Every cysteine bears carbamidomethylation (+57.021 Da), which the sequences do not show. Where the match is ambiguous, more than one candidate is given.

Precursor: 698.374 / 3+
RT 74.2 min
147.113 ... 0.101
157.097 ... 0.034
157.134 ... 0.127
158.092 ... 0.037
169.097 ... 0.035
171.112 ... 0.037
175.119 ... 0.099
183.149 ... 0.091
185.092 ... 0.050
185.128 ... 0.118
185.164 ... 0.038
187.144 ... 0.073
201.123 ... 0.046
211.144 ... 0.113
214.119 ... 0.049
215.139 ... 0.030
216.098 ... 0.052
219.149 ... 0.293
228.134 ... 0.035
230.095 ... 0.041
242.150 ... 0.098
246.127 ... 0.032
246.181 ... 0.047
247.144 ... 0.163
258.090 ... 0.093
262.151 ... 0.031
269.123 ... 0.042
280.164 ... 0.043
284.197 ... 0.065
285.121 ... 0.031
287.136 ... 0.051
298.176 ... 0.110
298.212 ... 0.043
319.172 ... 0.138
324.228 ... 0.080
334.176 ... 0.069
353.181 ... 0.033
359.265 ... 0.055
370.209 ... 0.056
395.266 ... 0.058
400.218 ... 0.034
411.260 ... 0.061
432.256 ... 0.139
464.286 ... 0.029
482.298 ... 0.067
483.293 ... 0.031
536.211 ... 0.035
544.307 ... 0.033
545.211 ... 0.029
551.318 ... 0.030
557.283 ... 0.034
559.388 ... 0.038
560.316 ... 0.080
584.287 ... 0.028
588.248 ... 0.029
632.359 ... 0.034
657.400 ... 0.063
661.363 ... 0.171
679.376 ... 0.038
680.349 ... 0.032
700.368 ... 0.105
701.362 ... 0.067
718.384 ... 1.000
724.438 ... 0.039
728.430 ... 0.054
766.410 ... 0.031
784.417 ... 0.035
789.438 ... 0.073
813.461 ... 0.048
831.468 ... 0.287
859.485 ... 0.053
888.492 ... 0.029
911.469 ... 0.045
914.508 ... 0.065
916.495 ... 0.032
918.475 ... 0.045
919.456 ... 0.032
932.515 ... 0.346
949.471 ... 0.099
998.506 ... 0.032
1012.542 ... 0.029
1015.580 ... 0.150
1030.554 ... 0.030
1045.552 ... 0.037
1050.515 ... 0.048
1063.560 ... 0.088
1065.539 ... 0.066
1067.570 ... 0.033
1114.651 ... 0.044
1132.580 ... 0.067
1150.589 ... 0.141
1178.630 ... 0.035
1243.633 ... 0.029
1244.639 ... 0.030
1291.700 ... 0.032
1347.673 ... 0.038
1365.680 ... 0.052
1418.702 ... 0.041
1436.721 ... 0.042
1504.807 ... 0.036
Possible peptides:
- FVSPLLASQSMTIGTQIGSR: 99%
PTMs: none | Molecular formula: C91H153N25O29S | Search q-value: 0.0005 | Observed mass: 2092.100 Da | Specificity: one end was not made by the enzyme
Explained peaks: 175.119 [y(1)], 262.151 [y(2)], 319.172 [y(3)], 432.256 [y(4)], 560.316 [y(5)], 661.363 [y(6)], 718.384 [y(7)], 831.468 [y(8)], 932.515 [y(9)], 1063.560 [y(10)], 1150.589 [y(11)], 1365.680 [y(13)], 1436.721 [y(14)], 247.144 [b(2)], 334.176 [b(3)], 544.307 [b(5)], 657.400 [b(6)], 728.430 [b(7)], 1030.554 [b(10)], 158.092 [y(1)-NH3], 700.368 [y(7)-H2O], 701.362 [y(7)-NH3], 813.461 [y(8)-H2O], 914.508 [y(9)-H2O], 1045.552 [y(10)-H2O], 1132.580 [y(11)-H2O], 1347.673 [y(13)-H2O], 1418.702 [y(14)-H2O], 1012.542 [b(10)-H2O], 1244.639 [b(12)-H2O], 219.149 [a(2)], 157.097 [internal SP-CO], 157.134 [internal LA-CO], 171.112 [internal IG], 183.149 [internal PL-CO], 185.092 [internal SP], 185.128 [internal LA], 187.144 [internal TI-CO], 211.144 [internal PL], 215.139 [internal TI], 216.098 [internal SQ], 242.150 [internal QI], 269.123 [internal ASQ-H2O], 280.164 [internal SPL-H2O], 287.136 [internal ASQ], 298.176 [internal SPL], 298.212 [internal LLA], 324.228 [internal PLL], 395.266 [internal PLLA], 400.218 [internal LASQ], 411.260 [internal SPLL], 482.298 [internal PLLAS]

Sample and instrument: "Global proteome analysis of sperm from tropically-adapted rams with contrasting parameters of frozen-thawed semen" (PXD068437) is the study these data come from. Organism of origin: Ovis aries. Experimental condition: strain: hair sheep. Digestion was done with trypsin. Mass spectrometer: Q Exactive Plus.